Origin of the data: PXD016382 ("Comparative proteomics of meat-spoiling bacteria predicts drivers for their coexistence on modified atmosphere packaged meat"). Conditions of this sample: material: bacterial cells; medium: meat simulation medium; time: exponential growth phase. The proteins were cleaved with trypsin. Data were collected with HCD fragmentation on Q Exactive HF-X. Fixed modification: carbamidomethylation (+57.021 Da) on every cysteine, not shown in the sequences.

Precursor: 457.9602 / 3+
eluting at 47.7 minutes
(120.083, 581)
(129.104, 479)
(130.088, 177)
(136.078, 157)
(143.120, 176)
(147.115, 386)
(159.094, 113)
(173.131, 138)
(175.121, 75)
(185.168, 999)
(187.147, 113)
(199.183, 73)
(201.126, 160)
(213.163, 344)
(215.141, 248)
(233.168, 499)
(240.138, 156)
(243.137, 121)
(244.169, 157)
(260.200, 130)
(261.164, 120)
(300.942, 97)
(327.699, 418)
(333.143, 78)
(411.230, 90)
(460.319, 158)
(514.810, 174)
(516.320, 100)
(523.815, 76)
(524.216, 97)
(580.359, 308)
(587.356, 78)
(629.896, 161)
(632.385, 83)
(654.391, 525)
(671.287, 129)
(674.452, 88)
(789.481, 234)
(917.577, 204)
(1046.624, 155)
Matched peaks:
129.10 y1-H2O+
130.09 y1-NH3+
147.12 y1+
173.13 internal IS-CO
185.17 a2+
187.15 y3++
201.13 internal IS
213.16 b2+
215.14 internal TI
243.14 internal IE
260.20 y2+
460.32 y4+
514.81 y9-H2O++
523.82 y9++
580.36 y10++
629.90 y11++
674.45 y6+
789.48 y7+
917.58 y8+
1046.62 y9+
Shortlist:
#1 IVIEKDTISLIK (confidence 99%)
PTMs: none
Elemental formula: C63H114N14O19
Theoretical neutral mass: 1370.8385 Da
Intensity explained: 56%
Bonds covered: 10 of 11
Protein: Mga helix-turn-helix domain-containing protein (CKN69_03350, A0A7Z8D1X2)
Position in protein: 61-72